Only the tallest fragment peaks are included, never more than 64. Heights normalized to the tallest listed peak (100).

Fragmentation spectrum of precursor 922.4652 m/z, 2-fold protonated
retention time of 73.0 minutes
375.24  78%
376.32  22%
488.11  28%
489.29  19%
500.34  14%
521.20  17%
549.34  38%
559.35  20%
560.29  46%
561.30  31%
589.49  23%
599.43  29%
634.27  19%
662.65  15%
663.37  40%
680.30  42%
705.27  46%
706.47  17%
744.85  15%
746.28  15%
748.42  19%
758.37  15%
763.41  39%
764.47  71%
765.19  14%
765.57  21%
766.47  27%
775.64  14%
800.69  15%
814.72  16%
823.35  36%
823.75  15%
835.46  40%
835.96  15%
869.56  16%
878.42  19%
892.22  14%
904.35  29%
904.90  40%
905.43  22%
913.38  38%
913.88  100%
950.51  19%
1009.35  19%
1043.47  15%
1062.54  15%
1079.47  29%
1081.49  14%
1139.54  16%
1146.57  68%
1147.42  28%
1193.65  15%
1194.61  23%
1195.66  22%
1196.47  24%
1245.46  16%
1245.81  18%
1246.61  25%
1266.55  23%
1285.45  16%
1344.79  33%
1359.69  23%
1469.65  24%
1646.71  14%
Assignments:
500.34: b5
521.20: y4
599.43: b6
634.27: y5
680.30: b7-H2O
705.27: y6
869.56: b9
913.88: prec-H2O(2+)
1139.54: b12
1146.57: y11
1147.42: y11 M+1
1193.65: b13-NH3
1245.81: y12
1344.79: y13
Call: VETAVVVGNGNVALDC(cam)AR (probable, 90%)
Modifications: carbamidomethylation on C16 | Precursor error: -5.4 ppm | Intensity explained: 27% | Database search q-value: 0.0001 | Species: Prymnesium parvum | Precursor neutral mass: 1842.916 Da

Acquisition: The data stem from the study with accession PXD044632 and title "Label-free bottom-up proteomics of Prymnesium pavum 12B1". Species of origin: Prymnesium parvum. Experimental condition: strain: 12B1; material: lyophilized cell pellet; extract: tryptic peptides (urea/SDS lysate). The digesting enzyme was trypsin. Recorded with CID fragmentation (instrument: Orbitrap Fusion). Low-resolution MS/MS; allow 0.5 m/z on fragment masses.